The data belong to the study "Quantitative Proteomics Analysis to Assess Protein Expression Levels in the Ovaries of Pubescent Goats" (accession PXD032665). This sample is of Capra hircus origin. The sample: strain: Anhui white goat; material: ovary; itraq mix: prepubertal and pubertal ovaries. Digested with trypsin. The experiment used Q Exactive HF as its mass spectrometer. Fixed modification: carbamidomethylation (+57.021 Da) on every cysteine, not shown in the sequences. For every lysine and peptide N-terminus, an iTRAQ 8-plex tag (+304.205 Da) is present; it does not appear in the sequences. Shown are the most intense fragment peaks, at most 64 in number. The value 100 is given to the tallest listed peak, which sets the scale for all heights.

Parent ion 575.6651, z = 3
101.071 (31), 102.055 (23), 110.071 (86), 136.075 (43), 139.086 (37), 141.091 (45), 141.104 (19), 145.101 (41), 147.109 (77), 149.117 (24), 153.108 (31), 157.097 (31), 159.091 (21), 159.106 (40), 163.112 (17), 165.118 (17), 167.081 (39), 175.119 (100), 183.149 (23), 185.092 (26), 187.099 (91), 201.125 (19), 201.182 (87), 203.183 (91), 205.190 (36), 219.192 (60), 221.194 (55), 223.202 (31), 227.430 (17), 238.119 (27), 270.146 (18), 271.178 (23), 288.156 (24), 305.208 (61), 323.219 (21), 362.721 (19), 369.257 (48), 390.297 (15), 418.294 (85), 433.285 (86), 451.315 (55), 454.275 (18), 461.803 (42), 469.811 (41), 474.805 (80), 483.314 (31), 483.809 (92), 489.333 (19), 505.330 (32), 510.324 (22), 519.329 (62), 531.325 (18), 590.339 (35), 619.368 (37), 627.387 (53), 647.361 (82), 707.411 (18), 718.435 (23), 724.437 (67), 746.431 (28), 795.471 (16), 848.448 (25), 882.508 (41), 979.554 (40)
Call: IGN(deam)GVPSAPPILER (confidence 98%)
Theoretical neutral mass: 1723.9775 Da | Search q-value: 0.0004 | Observed mass: 1723.973 Da | Residues whose order the peaks leave open: G2-N3, P10-E13
Peak identities: y1 175.119, b1 418.294, b4 647.361, y6 724.437, y5 627.387, y8 882.508, y9 979.554, a4 619.368, b3 590.339, b5 746.431, a5 718.435, imm. E 102.055, y6++ 362.721, y6-NH3 707.411, y7 795.471, a1 390.297